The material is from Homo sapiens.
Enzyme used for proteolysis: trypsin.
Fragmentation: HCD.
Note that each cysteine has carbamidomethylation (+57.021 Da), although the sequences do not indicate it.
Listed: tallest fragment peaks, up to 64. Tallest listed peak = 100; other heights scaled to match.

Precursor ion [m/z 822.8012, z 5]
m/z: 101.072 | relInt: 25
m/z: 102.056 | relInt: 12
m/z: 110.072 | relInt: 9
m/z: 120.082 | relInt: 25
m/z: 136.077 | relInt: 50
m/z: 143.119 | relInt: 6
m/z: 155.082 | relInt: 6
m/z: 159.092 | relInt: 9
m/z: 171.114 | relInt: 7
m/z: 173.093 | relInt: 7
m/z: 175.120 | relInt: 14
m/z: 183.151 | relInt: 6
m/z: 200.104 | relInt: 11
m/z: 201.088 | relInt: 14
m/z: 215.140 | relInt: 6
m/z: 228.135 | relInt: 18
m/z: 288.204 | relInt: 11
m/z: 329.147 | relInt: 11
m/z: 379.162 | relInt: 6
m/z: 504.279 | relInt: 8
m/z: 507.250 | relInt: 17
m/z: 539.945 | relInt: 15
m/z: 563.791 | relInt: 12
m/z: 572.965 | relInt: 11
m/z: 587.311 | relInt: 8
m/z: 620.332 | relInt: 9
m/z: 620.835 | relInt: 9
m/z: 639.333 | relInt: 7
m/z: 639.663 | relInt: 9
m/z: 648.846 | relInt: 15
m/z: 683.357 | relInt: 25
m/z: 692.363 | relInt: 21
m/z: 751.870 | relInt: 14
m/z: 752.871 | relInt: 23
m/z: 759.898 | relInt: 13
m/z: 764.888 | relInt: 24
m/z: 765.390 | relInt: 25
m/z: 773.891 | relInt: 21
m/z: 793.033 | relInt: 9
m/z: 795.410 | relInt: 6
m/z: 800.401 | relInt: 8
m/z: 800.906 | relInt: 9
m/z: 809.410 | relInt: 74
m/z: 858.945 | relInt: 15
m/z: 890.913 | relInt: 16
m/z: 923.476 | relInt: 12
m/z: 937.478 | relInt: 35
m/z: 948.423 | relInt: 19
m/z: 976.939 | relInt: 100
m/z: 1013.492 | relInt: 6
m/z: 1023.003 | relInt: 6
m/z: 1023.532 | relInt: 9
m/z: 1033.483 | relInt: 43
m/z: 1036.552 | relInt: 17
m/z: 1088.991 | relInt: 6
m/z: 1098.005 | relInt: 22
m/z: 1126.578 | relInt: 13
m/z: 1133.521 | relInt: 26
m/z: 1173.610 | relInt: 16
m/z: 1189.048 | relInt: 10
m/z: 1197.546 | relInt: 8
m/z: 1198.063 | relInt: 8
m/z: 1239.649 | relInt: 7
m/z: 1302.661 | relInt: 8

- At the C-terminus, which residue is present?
  R, that is, arginine.

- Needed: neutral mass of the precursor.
  Mass (neutral) 4108.970 Da, computed as (m/z − 1.00728) × 5.

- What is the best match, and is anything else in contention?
  LPCSFVTHALLGSYAVQAELGDYDAEEHVGNYVSELR
P(correct): 99%

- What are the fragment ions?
    101.072 immonium Q
  102.056 immonium E
  110.072 immonium H
  120.082 immonium F
  136.077 immonium Y
  143.119 int(LG-CO)
  171.114 int(LG)
  173.093 int(AE-CO)
  175.120 y1
  183.151 a2
  200.104 int(QA)
  201.088 int(AE)
  228.135 int(VQ)
  288.204 y2
  329.147 int(QAE)
  379.162 int(GSYA)
  504.279 y4
  507.250 b9++
  563.791 b10++
  587.311 y10++
  620.332 b11++
  620.835 b11++ isotope
  648.846 b12++
  683.357 b13-H2O++
  692.363 b13++
  751.870 y13++
  764.888 b14-H2O++
  765.390 b14-H2O++ isotope
  773.891 b14++
  800.401 b15-H2O++
  800.906 b15-H2O++ isotope
  809.410 b15++
  858.945 b16++
  890.913 y15++
  937.478 y8
  948.423 y16++
  976.939 y17++
  1013.492 b9
  1023.003 b19++
  1033.483 y18++
  1036.552 y9
  1088.991 y19-H2O++
  1098.005 y19++
  1126.578 b10
  1133.521 y20++
  1173.610 y10
  1189.048 y21-NH3++
  1197.546 y21++
  1239.649 b11
  1302.661 y11

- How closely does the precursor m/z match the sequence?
  The expected m/z is 822.7968, making the error +5.3 ppm.